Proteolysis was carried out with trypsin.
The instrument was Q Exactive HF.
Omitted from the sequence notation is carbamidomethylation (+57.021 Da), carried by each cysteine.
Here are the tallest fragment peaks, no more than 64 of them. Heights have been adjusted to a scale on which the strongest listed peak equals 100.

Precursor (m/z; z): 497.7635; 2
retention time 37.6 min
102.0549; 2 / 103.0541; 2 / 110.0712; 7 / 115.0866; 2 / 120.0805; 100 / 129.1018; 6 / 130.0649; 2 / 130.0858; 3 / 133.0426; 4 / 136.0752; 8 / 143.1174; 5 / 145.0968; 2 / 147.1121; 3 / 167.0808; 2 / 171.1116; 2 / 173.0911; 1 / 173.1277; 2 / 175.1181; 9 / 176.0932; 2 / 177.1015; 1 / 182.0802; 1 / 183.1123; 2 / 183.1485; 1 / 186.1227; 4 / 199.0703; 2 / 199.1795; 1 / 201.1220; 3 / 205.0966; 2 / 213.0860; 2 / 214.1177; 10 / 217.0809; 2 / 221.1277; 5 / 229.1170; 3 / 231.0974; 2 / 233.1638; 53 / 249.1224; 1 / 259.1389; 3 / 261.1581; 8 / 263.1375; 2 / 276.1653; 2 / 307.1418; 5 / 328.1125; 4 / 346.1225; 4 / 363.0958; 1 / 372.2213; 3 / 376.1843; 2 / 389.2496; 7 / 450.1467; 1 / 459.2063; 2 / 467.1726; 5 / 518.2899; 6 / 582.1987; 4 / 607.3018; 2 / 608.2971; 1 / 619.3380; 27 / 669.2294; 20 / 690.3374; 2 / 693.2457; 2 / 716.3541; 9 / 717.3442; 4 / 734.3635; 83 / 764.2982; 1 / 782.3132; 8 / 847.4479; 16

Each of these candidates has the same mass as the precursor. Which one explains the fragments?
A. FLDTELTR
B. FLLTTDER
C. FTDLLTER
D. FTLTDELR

Best fit: A
b and y ions that find a matching peak: 9 for A, 4 for B, 4 for C and 3 for D.

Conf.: 99%
Annotated peaks: y1 = 175.1181 | y2 = 276.1653 | y3 = 389.2496 | y4 = 518.2899 | y5 = 619.3380 | y6 = 734.3635 | y7 = 847.4479 | b2 = 261.1581 | b3 = 376.1843 | y2-NH3 = 259.1389 | y3-NH3 = 372.2213 | y6-H2O = 716.3541 | y6-NH3 = 717.3442 | a2 = 233.1638 | internal DT-H2O = 199.0703 | internal LD-CO = 201.1220 | internal TE-H2O = 213.0860 | internal DT = 217.0809 | internal LD = 229.1170 | internal TE = 231.0974 | internal DTE-H2O = 328.1125 | internal DTE = 346.1225 | internal LDTE = 459.2063 | Imm-E = 102.0549 | Imm-F = 120.0805